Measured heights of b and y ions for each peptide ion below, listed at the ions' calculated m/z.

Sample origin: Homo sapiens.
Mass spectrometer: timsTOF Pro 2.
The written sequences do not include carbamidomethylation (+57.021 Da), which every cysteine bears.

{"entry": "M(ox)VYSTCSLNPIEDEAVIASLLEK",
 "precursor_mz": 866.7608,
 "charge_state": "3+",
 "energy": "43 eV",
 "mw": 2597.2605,
 "Mz": [758.285, 497.206, 389.239, 660.393, 943.582, 1072.444, 845.317, 872.545, 773.477, 1072.625, 1187.652, 1316.694],
 "relInt": [100, 90, 85, 71, 69, 60, 53, 48, 38, 37, 26, 8],
 "label": ["b6", "b4", "y3", "y6", "y9", "b9", "b7", "y8", "y7", "y10", "y11", "y12"]}

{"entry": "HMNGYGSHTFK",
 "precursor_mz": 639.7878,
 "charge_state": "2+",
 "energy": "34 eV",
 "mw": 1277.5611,
 "Mz": [269.107, 660.256, 1141.510, 619.320, 747.288, 896.426, 1010.469],
 "relInt": [100, 58, 53, 51, 45, 45, 14],
 "label": ["b2", "b6", "y10", "y5", "b7", "y8", "y9"]}

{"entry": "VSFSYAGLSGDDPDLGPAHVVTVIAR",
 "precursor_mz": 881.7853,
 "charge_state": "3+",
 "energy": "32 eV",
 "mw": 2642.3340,
 "Mz": [866.455, 531.825, 909.971, 1030.542, 837.944, 722.917, 584.271, 825.414, 334.176, 1524.685, 655.309, 912.446, 1199.521, 780.431, 559.356, 712.330, 1112.074, 966.513, 658.425, 1155.590, 1411.601, 616.877, 995.024, 560.335],
 "relInt": [100, 94, 72, 68, 66, 63, 58, 57, 54, 53, 47, 47, 46, 45, 42, 42, 42, 39, 31, 30, 26, 25, 20, 10],
 "label": ["y17 2+", "y10 2+", "y18 2+", "y21 2+", "y16 2+", "y14 2+", "b5", "b8", "b3", "b15", "b6", "b9", "b12", "y15 2+", "y5", "b7", "y22 2+", "y19 2+", "y6", "y23 2+", "b14", "y12 2+", "y20 2+", "y11 2+"]}

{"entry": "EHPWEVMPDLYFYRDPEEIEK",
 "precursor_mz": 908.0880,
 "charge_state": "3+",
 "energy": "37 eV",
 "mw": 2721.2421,
 "Mz": [801.396, 1022.490, 1228.578, 1087.012, 909.392, 550.241, 778.352, 989.943, 389.239, 907.436, 267.109, 1167.512, 744.377, 1180.051, 1121.472, 1325.637, 1178.569, 1015.505],
 "relInt": [100, 93, 73, 66, 63, 61, 57, 56, 45, 42, 38, 37, 35, 31, 25, 17, 12, 11],
 "label": ["y12 2+", "y16 2+", "y19 2+", "y17 2+", "b7", "b4", "b6", "b15 2+", "y3", "y14 2+", "b2", "b18 2+", "y6", "y18 2+", "b9", "y10", "y9", "y8"]}

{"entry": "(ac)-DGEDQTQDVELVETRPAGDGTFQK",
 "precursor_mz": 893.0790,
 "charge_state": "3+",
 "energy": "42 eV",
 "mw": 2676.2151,
 "Mz": [653.823, 703.357, 580.309, 759.899, 931.328, 920.447, 538.778, 422.240, 589.302, 1049.464, 1272.523, 695.336, 275.171, 1030.396, 752.357, 1077.975, 879.395, 995.497, 1177.596, 824.420, 1159.439, 688.242, 1371.591, 1405.707, 1306.639],
 "relInt": [100, 77, 61, 56, 54, 52, 51, 50, 46, 43, 40, 37, 36, 34, 27, 26, 23, 21, 20, 18, 18, 17, 15, 14, 4],
 "label": ["y12 2+", "y13 2+", "y5", "y14 2+", "b8", "y9", "y10 2+", "y3", "y11 2+", "b19 2+", "b11", "y6", "y2", "b9", "y7", "b20 2+", "b15 2+", "y18 2+", "y11", "y15 2+", "b10", "b6", "b12", "y13", "y12"]}

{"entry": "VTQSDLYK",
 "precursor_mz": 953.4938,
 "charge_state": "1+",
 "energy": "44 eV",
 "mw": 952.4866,
 "Mz": [416.214, 625.319, 644.325, 423.260, 531.241, 538.287, 807.388, 753.378],
 "relInt": [100, 82, 82, 65, 62, 60, 50, 35],
 "label": ["b4", "y5", "b6", "y3", "b5", "y4", "b7", "y6"]}

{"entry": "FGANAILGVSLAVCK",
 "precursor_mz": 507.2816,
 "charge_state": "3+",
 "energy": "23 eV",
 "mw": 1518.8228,
 "Mz": [833.455, 744.404, 295.670, 677.365, 461.214, 574.298, 590.333, 477.249, 307.143, 843.472, 776.433, 687.382, 930.504, 946.539, 658.374, 406.212],
 "relInt": [100, 73, 69, 67, 60, 58, 53, 49, 45, 43, 41, 39, 37, 31, 30, 17],
 "label": ["y8", "b8", "y5 2+", "y6", "b5", "b6", "y5", "y4", "y2", "b9", "y7", "b7", "b10", "y9", "y13 2+", "y3"]}

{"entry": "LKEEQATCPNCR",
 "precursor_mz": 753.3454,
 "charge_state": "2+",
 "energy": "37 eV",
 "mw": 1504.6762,
 "Mz": [960.445, 335.150, 371.229, 706.276, 500.271, 807.324, 878.361, 449.193, 699.367, 1006.419, 800.415, 546.245, 628.330, 1135.462, 1264.505],
 "relInt": [100, 79, 79, 73, 69, 67, 63, 61, 55, 54, 51, 49, 43, 41, 35],
 "label": ["b8", "y2", "b3", "y5", "b4", "y6", "y7", "y3", "b6", "y8", "b7", "y4", "b5", "y9", "y10"]}